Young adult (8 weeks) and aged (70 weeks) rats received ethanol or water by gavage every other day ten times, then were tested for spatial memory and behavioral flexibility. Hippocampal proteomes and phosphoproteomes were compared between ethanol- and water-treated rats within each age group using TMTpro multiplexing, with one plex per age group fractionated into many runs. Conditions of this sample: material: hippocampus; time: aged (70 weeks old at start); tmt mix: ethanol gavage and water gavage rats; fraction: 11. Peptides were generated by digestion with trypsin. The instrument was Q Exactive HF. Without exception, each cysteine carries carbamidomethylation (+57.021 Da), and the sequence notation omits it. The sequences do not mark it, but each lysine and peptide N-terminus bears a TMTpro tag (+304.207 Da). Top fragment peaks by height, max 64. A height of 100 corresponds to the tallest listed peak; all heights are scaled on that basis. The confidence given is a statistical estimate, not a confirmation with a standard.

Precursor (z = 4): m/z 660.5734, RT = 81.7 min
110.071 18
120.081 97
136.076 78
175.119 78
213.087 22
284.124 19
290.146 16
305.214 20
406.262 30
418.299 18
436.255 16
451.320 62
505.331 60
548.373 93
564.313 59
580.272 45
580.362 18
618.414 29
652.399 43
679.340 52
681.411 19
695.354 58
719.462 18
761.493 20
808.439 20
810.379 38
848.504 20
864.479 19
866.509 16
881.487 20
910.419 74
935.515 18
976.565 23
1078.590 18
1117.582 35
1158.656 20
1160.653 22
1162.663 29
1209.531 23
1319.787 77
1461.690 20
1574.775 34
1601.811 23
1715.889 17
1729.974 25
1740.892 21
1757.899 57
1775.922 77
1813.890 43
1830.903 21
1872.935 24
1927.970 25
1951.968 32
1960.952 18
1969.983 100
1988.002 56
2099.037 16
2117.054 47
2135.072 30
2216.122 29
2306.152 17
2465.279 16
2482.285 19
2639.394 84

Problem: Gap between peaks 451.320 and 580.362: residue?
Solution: The interval measures 129.042 and matches glutamate (E), residue mass 129.043.

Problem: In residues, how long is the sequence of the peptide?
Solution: It contains 17 residues.

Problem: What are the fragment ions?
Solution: 451.320 -> y_1 +K; 580.362 -> y_2 +E; 681.411 -> y_3 +T; 881.487 -> y_5 +AE; 436.255 -> b_1 +M; 564.313 -> b_2 +Q; 695.354 -> b_3 +M; 808.439 -> b_4 +L; 136.076 -> imm(Y); 305.214 -> intact tag

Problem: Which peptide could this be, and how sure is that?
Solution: MQMLEDEDDLAYAETEK (99%)